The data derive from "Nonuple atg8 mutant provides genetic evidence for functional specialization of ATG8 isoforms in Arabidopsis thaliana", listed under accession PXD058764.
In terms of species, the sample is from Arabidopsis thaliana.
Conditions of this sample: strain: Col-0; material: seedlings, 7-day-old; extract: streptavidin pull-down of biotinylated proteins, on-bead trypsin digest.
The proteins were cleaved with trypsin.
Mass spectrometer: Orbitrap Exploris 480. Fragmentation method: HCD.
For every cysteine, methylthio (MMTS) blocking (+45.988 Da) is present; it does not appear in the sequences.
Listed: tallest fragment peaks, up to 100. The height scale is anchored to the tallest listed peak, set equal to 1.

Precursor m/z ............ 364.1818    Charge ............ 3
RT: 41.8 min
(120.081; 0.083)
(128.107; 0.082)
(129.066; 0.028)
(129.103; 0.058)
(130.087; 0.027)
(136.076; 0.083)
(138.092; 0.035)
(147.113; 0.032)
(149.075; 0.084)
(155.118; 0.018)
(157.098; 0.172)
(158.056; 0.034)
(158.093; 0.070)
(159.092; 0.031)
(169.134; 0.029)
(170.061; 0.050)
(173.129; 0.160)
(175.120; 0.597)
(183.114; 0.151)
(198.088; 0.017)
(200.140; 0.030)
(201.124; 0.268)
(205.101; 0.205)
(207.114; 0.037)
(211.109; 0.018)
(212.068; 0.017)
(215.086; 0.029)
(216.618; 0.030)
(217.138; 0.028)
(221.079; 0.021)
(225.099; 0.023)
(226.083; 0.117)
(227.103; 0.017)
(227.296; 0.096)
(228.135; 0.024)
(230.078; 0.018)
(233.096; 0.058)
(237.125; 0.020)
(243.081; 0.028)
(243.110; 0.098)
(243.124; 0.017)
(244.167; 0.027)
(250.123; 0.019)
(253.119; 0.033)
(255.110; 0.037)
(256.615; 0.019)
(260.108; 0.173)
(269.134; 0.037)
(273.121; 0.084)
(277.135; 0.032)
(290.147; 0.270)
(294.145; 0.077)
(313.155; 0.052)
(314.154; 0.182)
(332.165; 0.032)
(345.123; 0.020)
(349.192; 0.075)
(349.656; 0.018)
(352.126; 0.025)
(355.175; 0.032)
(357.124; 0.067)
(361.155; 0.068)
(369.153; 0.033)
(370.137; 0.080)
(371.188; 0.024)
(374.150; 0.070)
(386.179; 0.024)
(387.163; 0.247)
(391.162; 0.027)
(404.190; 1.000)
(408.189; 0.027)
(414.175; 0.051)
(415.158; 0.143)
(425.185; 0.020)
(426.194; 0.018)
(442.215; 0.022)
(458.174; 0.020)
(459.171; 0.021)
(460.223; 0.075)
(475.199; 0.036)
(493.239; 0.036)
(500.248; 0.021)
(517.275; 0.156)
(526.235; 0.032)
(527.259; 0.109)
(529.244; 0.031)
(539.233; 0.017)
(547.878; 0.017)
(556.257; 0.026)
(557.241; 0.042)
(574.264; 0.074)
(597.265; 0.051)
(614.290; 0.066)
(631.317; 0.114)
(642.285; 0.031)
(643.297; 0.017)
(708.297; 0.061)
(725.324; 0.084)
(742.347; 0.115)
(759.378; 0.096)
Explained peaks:
  175.120 y1 +R
  290.147 y2 +D
  404.190 y3 +N
  517.275 y4 +L
  631.317 y5 +N
  759.378 y6 +Q
  201.124 b2 +VT
  332.165 b3 +M
  460.223 b4 +Q
  574.264 b5 +N
  158.093 y1-NH3
  273.121 y2-NH3
  386.179 y3-H2O
  387.163 y3-NH3
  500.248 y4-NH3
  614.290 y5-NH3
  742.347 y6-NH3
  371.188 y6-H2O++
  183.114 b2-H2O
  314.154 b3-H2O
  442.215 b4-H2O
  556.257 b5-H2O
  557.241 b5-NH3
  173.129 a2
  200.140 internal NL-CO
  205.101 internal TM-CO
  215.086 internal TM-H2O
  228.135 internal NL
  230.078 internal ND
  233.096 internal TM
  243.110 internal QN
  260.108 internal MQ
  361.155 internal TMQ
  374.150 internal MQN
  475.199 internal TMQN
Ranking:
1. VTMQNLNDR	99%
Molecular formula: C43H75N15O16S | Monoisotopic mass: 1089.5237 Da | Precursor mass error: -0.1 ppm | Explained intensity: 63% | Bond coverage: 7 of 8 | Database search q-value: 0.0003 | Neutral mass: 1089.524 Da